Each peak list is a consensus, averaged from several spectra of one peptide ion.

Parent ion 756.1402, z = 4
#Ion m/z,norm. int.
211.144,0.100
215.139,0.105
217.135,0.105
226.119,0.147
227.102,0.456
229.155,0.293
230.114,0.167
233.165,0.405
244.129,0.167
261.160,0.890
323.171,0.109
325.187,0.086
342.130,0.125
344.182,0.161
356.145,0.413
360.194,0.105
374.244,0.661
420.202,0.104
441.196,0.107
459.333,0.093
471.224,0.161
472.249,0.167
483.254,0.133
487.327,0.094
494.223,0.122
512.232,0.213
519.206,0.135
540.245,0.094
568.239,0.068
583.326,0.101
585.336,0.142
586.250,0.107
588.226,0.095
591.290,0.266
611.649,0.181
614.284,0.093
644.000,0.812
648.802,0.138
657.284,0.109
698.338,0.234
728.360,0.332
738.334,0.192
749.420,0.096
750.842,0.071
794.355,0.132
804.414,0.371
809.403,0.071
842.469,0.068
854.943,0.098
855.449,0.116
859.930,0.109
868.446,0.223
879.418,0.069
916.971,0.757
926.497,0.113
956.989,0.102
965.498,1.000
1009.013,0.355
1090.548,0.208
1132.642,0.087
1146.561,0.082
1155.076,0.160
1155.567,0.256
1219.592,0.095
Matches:
1) LFLIPEEYSPPQVLVDTDRFLEMNR	99%
Elemental formula: C138H213N33O41S
Calculated mass: 3020.5317 Da
Source protein: Glucans biosynthesis glucosyltransferase H (mdoH, P62517)
Organism: Escherichia coli
What each peak is: 211.14 (internal IP); 226.12 (internal PQ); 227.10 (internal PE); 233.17 (a2); 261.16 (b2); 323.17 (internal PPQ); 325.19 (internal PQV); 356.15 (internal PEE); 374.24 (b3); 420.20 (y3); 459.33 (a4); 483.25 (y7 2+); 487.33 (b4); 519.21 (internal PEEY); 591.29 (y9 2+); 611.65 (y15 3+); 644.00 (y16 3+); 648.80 (y10 2+); 698.34 (y11 2+); 804.41 (y13 2+); 809.40 (y6); 842.47 (b7); 859.93 (y14-NH3 2+); 868.45 (y14 2+); 916.97 (y15 2+); 956.99 (y16-NH3 2+); 965.50 (y7); 1009.01 (y17 2+); 1090.55 (y18 2+); 1146.56 (y19-NH3 2+); 1155.08 (y19 2+); 1155.57 (y19 2+ isotope); 1219.59 (y20 2+)

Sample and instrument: Taxonomy: Escherichia coli. Fragmentation was done with HCD.